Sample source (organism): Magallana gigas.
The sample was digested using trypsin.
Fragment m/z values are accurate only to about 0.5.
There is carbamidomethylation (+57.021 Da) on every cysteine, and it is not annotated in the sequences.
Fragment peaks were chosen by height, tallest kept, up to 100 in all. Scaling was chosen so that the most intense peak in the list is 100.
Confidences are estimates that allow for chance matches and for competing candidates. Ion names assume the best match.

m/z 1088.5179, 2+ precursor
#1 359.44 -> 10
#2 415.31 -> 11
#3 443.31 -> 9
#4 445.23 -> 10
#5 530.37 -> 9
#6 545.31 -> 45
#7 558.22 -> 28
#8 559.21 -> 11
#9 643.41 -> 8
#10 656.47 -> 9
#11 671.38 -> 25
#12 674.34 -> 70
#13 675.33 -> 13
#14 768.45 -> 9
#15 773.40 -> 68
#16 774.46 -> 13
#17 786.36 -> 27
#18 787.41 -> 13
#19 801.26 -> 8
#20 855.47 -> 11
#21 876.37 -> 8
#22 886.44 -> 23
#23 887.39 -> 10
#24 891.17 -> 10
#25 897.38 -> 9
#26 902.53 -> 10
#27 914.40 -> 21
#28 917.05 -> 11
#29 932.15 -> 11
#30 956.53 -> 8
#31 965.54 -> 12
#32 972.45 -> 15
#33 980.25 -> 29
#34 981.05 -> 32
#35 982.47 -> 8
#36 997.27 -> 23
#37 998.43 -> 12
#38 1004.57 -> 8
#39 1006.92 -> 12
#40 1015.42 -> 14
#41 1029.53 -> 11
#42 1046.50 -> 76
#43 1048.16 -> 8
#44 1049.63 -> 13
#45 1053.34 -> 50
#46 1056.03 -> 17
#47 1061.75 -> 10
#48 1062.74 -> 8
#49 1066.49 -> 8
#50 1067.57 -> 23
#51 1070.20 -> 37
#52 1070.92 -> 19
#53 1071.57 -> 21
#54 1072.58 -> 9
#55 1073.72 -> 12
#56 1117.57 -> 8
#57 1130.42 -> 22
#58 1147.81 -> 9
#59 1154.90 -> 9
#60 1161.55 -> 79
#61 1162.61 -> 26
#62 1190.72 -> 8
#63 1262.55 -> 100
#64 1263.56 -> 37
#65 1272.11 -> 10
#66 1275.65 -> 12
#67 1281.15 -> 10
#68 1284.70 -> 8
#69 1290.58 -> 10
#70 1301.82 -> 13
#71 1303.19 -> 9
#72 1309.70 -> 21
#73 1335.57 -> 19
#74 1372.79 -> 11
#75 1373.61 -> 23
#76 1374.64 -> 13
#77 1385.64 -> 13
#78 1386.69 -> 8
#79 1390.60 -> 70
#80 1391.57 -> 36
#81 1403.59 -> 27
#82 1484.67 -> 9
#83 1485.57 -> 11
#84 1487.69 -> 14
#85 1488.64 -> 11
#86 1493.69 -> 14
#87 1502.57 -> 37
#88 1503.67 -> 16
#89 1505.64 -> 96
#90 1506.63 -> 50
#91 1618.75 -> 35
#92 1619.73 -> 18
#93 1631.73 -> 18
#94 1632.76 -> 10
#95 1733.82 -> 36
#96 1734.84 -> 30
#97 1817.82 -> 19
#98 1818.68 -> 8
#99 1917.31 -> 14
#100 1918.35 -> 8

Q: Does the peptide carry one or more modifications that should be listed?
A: No modification to report.

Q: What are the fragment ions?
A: 443.31 is b4 | 545.31 is y5 | 558.22 is b5 | 559.21 is b5 M+1 | 671.38 is b6 | 674.34 is y6 | 675.33 is y6 M+1 | 773.40 is y7 | 774.46 is y7 M+1 | 786.36 is b7 | 787.41 is b7 M+1 | 886.44 is y8 or a8 | 897.38 is b8-NH3 | 914.40 is b8 | 917.05 is y16++ | 1015.42 is b9 | 1029.53 is y9-NH3 | 1046.50 is y9 | 1130.42 is b10 | 1161.55 is y10 | 1162.61 is y10 M+1 | 1262.55 is y11 | 1263.56 is y11 M+1 | 1290.58 is b11 | 1373.61 is y12-NH3 | 1374.64 is y12-NH3 M+1 | 1385.64 is b12-H2O | 1390.60 is y12 | 1391.57 is y12 M+1 | 1403.59 is b12 | 1484.67 is b13-H2O | 1485.57 is b13-NH3 | 1487.69 is y13-H2O | 1502.57 is b13 | 1503.67 is b13 M+1 | 1505.64 is y13 | 1506.63 is y13 M+1 | 1618.75 is y14 | 1619.73 is y14 M+1 | 1631.73 is b14 | 1632.76 is b14 M+1 | 1733.82 is y15 | 1734.84 is y15 M+1 | 1817.82 is b16 | 1818.68 is b16 M+1

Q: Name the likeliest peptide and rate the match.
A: IDDVDLDQTDCIVEGEVLK, confident, 99%

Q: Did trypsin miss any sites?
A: None were missed.

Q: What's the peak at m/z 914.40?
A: m/z 914.40 = b8; the first 8 residues (IDDVDLDQ), charge 1+.